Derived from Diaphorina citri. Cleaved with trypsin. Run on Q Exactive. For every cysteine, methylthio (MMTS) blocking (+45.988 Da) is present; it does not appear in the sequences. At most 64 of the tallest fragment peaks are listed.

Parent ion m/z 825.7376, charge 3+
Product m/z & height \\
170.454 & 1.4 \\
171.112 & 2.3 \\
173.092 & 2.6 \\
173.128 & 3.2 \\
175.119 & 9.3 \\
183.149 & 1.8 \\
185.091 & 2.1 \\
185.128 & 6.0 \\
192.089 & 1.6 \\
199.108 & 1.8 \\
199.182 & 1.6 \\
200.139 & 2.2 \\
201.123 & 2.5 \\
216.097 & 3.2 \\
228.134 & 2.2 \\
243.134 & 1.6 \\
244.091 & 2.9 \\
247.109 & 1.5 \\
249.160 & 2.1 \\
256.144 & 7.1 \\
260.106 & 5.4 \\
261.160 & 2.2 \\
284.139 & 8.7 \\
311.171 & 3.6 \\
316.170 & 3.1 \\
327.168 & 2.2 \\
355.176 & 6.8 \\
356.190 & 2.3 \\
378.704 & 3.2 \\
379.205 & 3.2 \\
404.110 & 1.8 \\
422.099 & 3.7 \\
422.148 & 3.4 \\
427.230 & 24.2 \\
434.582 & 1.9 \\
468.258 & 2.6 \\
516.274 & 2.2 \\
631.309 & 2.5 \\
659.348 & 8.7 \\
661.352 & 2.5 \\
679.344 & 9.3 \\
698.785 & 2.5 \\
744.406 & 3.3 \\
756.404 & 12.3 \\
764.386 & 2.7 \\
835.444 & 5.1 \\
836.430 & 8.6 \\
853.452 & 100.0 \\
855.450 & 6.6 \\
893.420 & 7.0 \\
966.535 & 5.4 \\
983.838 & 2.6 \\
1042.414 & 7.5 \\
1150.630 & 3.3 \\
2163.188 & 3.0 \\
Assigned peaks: 175.119 -> y1, 659.348 -> y6, 756.404 -> y7, 378.704 -> y7++, 853.452 -> y8, 427.230 -> y8++, 966.535 -> y9, 185.128 -> b2, 316.170 -> b3, 893.420 -> b9, 1042.414 -> b10, 835.444 -> y8-H2O, 836.430 -> y8-NH3, 171.112 -> internal-GI, 216.097 -> internal-QS, 244.091 -> internal-QD, 256.144 -> internal-PW-CO, 260.106 -> internal-MQ, 284.139 -> internal-PW, 355.176 -> internal-PWA, 468.258 -> internal-PWAL
Match: AIMQSGSAFCPWALIPPGIAQDR, fairly high
Modifications: only the fixed ones | Elemental formula: C110H171N29O30S3 | Error: +0.0 ppm | Source protein: Carboxylic ester hydrolase (LOC103522355, A0A3Q0JIZ0) | Protein positions: 80-102 | Neutral mass: 2474.191 Da | Order not shown by the fragments: A1-I2, Q4-F9, P11-L14, G18-D22